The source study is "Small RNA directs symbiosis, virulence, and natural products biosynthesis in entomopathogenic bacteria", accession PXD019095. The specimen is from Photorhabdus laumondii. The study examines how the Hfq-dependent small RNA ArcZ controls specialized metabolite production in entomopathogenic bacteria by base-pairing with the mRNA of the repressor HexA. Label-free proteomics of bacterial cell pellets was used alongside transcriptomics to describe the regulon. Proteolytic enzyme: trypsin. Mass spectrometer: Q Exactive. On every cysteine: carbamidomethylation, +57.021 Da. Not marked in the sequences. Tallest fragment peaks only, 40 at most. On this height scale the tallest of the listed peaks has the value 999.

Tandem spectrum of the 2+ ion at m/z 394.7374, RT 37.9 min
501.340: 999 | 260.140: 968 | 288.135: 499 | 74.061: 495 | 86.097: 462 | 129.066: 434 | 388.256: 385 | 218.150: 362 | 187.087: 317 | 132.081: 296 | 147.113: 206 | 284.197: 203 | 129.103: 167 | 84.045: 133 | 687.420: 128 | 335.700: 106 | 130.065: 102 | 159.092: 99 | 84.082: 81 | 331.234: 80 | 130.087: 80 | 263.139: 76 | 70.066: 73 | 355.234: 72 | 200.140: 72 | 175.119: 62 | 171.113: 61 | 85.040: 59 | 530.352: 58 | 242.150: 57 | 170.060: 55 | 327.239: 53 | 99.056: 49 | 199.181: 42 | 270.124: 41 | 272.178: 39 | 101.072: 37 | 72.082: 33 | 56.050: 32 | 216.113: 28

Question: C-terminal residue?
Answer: Lysine, i.e. K.

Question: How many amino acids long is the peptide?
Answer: 7 amino acid residues.

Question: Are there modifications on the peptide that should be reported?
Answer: No.

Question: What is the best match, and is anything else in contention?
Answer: TWLGLAK - 0.99

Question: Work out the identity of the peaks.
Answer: 501.34 = y5; 260.14 = a2; 288.14 = b2; 74.06 = a1; 86.10 = imm L/I; 388.26 = y4; 218.15 = y2; 147.11 = y1; 284.20 = int(LGL); 129.10 = y1-H2O; 687.42 = y6; 335.70 = y6-NH3++; 159.09 = imm W; 84.08 = imm K-NH3; 331.23 = y3; 130.09 = y1-NH3; 355.23 = int(LGLA); 200.14 = y2-H2O; 171.11 = int(LG); 242.15 = int(GLA); 270.12 = b2-H2O

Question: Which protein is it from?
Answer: Phosphoenolpyruvate synthase (ppsA, A0A6L9JID2), residues 784 to 790.

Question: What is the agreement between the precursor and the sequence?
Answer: theoretical_mz=394.7369; error=+1.3 ppm.

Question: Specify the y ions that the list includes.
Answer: y1, y2, y3, y4, y5 and y6.

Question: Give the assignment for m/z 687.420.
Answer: m/z 687.420 = y6; the last 6 residues (WLGLAK), charge 1+.